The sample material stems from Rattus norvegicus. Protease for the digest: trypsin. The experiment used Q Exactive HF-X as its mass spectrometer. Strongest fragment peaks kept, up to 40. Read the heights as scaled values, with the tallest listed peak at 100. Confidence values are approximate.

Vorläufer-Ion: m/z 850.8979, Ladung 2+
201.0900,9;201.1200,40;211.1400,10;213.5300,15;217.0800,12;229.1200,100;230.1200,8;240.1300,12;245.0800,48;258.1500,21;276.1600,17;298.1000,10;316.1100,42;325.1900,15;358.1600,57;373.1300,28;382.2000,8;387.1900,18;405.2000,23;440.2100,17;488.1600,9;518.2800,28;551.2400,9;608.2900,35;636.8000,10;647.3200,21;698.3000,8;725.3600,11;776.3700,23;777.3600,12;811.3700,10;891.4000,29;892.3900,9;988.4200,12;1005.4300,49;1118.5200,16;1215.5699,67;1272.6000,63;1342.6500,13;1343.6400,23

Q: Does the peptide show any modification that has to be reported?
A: No, nothing to report.

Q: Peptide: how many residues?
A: The peptide is 15 residues long.

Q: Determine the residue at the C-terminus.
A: K, lysine.

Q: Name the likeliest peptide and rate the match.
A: IDEAGPLNDEELEEK
Confidence in the match: firm

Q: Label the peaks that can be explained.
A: 201.12 [a2] | 229.12 [b2] | 258.15 [y2-H2O] | 276.16 [y2] | 358.16 [b3] | 387.19 [y3-H2O] | 405.20 [y3] | 440.21 [internal-PLND] | 488.16 [internal-NDEE] | 518.28 [y4] | 551.24 [y9-NH3²⁺] | 608.29 [y10²⁺] | 636.80 [y11²⁺] | 647.32 [y5] | 698.30 [internal-PLNDEE] | 776.37 [y6] | 891.40 [y7] | 988.42 [y8-NH3] | 1005.43 [y8] | 1118.52 [y9] | 1215.57 [y10] | 1272.60 [y11] | 1343.64 [y12]

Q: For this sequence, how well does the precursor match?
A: The expected m/z is 850.8967, making the error +1.4 ppm.

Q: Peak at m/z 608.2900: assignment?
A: m/z 608.2900 is y10²⁺: the last 10 residues (PLNDEELEEK), charge 2+.

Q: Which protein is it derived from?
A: SWI/SNF related, matrix associated, actin dependent regulator of chromatin, subfamily a, member 5 (Smarca5, A0A8I5ZQQ5), residues 819 to 833.